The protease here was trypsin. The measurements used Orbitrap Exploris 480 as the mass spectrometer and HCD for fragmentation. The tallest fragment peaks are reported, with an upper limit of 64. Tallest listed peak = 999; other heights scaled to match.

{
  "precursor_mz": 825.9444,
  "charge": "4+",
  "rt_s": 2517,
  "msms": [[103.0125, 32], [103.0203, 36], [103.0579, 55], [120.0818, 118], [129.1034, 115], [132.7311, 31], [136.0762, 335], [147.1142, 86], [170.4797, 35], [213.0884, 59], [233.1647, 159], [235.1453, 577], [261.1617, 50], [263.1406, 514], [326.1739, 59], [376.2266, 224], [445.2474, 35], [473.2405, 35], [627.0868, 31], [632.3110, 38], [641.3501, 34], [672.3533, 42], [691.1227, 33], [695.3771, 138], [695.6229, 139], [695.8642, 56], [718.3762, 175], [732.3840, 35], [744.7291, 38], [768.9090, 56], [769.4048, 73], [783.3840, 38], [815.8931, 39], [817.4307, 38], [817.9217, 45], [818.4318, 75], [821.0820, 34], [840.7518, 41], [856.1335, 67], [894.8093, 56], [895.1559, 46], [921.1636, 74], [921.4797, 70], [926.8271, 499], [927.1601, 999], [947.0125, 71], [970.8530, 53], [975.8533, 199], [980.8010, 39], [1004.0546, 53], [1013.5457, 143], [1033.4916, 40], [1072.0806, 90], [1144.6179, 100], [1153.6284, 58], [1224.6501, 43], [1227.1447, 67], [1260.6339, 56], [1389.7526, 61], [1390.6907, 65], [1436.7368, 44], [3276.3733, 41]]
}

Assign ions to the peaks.
120.0818 imm F, 129.1034 y1-18, 136.0762 imm Y, 147.1142 y1, 213.0884 internal PD, 233.1647 internal LF-28, 235.1453 a2, 261.1617 internal LF, 263.1406 b2, 326.1739 internal PDI, 376.2266 b3, 473.2405 internal LFPD, 641.3501 y12^2+, 695.8642 b11-18^2+, 718.3762 y14^2+, 768.9090 y15^2+, 769.4048 b12^2+, 818.4318 y16^2+, 856.1335 y23^3+, 926.8271 y25^3+, 927.1601 y25^3+ 13C, 947.0125 y18^2+, 975.8533 y26^3+, 1013.5457 y27^3+, 1072.0806 y20^2+, 1144.6179 y11, 1153.6284 y21^2+, 1227.1447 y22^2+, 1389.7526 y25^2+

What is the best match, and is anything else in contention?
  YVLFPDIFYHLEKVTPGHGGEIQLTDALK (confident)

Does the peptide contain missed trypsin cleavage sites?
1 found, after K13.

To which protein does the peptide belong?
UTP--glucose-1-phosphate uridylyltransferase (galU, A0A4P6HL27, Solidesulfovibrio carbinolicus), residues 206 to 234.

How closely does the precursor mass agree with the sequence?
Since the calculated m/z is 825.9380, the error works out to +7.7 ppm.

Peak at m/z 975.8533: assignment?
m/z: 975.8533 | Ion: y26^3+ | Description: the last 26 residues (FPDIFYHLEKVTPGHGGEIQLTDALK), charge 3+